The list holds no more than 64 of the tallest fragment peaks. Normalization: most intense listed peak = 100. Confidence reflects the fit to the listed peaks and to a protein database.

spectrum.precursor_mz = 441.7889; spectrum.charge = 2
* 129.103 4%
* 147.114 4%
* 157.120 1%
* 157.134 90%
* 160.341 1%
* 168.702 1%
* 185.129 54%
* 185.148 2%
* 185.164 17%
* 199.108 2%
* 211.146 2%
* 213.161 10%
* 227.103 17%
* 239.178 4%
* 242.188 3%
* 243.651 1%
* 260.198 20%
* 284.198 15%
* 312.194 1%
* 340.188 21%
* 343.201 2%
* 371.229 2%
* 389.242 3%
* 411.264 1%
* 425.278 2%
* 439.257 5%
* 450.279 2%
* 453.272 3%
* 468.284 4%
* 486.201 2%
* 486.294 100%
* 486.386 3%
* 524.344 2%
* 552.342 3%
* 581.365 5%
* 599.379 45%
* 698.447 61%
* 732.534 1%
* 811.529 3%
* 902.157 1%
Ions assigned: 147.114 y1 +K | 260.198 y2 +L | 389.242 y3 +E | 486.294 y4 +P | 243.651 y4++ | 599.379 y5 +L | 698.447 y6 +V | 811.529 y7 +L | 185.129 b2 +AL | 284.198 b3 +V | 129.103 y1-H2O | 242.188 y2-H2O | 371.229 y3-H2O | 468.284 y4-H2O | 581.365 y5-H2O | 157.134 a2 | 185.164 internal-LV-CO | 199.108 internal-PE-CO | 211.146 internal-LP | 213.161 internal-LV | 227.103 internal-PE | 340.188 internal-LPE | 439.257 internal-VLPE | 453.272 internal-LPEL
Top hit: ALVLPELK (prob. 0.99)
Molecular formula: C42H75N9O11
Calculated monoisotopic mass: 881.5586 Da
Precursor mass error: +5.3 ppm
Matched intensity: 94%
Bonds covered: 7 of 7
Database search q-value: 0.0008
From protein: Glyceraldehyde-3-phosphate dehydrogenase (gap, A0A6N7IU28)
Residues: 217-224
Peptide ends: one end was not made by the enzyme

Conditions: Origin (species): Desulfofundulus sp. TPOSR. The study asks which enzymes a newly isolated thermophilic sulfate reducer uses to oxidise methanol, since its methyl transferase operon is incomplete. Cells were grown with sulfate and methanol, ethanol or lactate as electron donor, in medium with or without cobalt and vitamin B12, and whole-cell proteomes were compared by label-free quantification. Sample conditions: strain: TPOSR (DSM 110707); genome: GCF_011393055.1; material: cells; treatment: lactate (20 mM) as electron donor; time: mid-exponential phase. Proteolysis: trypsin. Tandem mass spectra were obtained on Orbitrap Exploris 480 by means of HCD fragmentation.